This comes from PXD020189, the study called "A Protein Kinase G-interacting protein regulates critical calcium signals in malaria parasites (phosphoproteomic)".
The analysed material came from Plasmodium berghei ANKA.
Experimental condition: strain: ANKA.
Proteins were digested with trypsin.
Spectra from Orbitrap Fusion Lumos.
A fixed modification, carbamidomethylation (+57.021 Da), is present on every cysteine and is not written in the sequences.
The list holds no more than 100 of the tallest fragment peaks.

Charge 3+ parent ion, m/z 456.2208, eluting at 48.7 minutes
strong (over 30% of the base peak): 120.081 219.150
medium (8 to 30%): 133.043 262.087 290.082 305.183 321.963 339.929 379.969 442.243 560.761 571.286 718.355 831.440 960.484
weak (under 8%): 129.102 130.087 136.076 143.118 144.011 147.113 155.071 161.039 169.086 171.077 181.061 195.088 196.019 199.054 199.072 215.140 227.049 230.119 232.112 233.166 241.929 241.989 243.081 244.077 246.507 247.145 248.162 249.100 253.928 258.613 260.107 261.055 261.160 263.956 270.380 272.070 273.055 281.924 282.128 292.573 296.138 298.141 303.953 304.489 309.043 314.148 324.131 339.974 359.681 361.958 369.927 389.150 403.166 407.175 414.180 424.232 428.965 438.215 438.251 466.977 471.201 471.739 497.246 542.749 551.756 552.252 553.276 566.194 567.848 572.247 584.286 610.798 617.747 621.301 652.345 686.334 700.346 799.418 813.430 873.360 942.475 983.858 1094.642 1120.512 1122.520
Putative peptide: FVCEIFEHGTK (almost certain, 99%)
Chemical formula: C62H91N15O18S
Error: +1.4 ppm
Backbone bonds with an ion: 9 of 10
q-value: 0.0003
Species: Plasmodium berghei
Order not shown by the fragments: F1-V2
Ions assigned: 120.081 imm F; 129.102 y_1-H2O+; 130.087 y_1-NH3+; 133.043 imm C(cam); 147.113 y_1+; 195.088 int HG; 219.150 a_2+; 232.112 int VC-CO; 233.166 int IF-CO; 247.145 b_2+; 248.162 y_2+; 260.107 int VC; 261.160 int IF; 262.087 int CE-CO; 272.070 int CE-H2O; 290.082 int CE; 296.138 int HGT; 305.183 y_3+; 324.131 int EHG; 359.681 y_6++; 389.150 int VCE; 403.166 int CEI; 407.175 b_3+; 414.180 int FEH; 424.232 y_4-H2O+; 442.243 y_4+; 471.201 int FEHG; 471.739 y_8-H2O++; 551.756 y_9-H2O++; 552.252 y_9-NH3++; 553.276 y_5-H2O+; 560.761 y_9++; 571.286 y_5+; 700.346 y_6-H2O+; 718.355 y_6+; 813.430 y_7-H2O+; 831.440 y_7+; 942.475 y_8-H2O+; 960.484 y_8+; 1120.512 y_9+